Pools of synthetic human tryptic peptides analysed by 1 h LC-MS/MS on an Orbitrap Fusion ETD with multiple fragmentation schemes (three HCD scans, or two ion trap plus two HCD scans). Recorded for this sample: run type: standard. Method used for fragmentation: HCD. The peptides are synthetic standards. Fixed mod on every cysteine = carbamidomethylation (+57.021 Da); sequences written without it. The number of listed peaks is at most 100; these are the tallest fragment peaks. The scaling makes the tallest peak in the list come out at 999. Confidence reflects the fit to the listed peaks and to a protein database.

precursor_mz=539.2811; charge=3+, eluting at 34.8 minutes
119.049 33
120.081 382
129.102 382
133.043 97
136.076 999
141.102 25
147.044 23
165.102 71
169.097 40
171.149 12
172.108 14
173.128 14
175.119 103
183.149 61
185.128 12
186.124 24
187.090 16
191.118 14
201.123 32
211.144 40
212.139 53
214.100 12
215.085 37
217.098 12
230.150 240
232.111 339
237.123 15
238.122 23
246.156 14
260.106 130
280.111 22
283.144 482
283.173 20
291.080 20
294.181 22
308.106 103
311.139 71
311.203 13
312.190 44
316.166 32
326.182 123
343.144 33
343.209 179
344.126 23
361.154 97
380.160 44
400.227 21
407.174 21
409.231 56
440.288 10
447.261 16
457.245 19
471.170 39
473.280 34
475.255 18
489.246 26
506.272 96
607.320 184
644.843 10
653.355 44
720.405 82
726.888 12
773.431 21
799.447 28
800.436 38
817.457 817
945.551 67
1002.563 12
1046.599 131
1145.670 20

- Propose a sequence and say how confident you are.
  1. YFCVTKPLTYPAR	0.99

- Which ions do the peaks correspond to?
  y1 = 175.119 | y2 = 246.156 | y3 = 343.209 | y3^2+ = 172.108 | y4 = 506.272 | y5 = 607.320 | y6 = 720.405 | y7 = 817.457 | y7^2+ = 409.231 | y8 = 945.551 | y8^2+ = 473.280 | y9 = 1046.599 | y10 = 1145.670 | y11^2+ = 653.355 | y12^2+ = 726.888 | b2 = 311.139 | b3 = 471.170 | y3-17 = 326.182 | y4-17 = 489.246 | y7-18 = 799.447 | y7-17 = 800.436 | y7-18^2+ = 400.227 | y11-17^2+ = 644.843 | a2 = 283.144 | int PA-28 = 141.102 | int PA = 169.097 | int VT-28 = 173.128 | int PL-28 = 183.149 | int VT = 201.123 | int PL = 211.144 | int TK-18 = 212.139 | int TK = 230.150 | int CV-28 = 232.111 | int CV = 260.106 | int FC-28 = 280.111 | int PLT-18 = 294.181 | int FC = 308.106 | int PLT = 312.190 | int CVT-18 = 343.144 | int CVT = 361.154 | int FCV = 407.174 | int TKPL = 440.288 | int PLTY = 475.255 | Imm-F = 120.081 | Imm-C(cam) = 133.043 | Imm-Y = 136.076

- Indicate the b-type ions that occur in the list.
  b2 and b3.

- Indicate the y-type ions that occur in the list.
  y1, y2, y3, y4, y5, y6, y7, y8, y9, y10, y11 and y12.

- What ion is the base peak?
  m/z 136.076 is due to Imm-Y, that is, the immonium ion of tyrosine.

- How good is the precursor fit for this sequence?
  The mass error is -0.8 ppm, as the calculated m/z is 539.2816.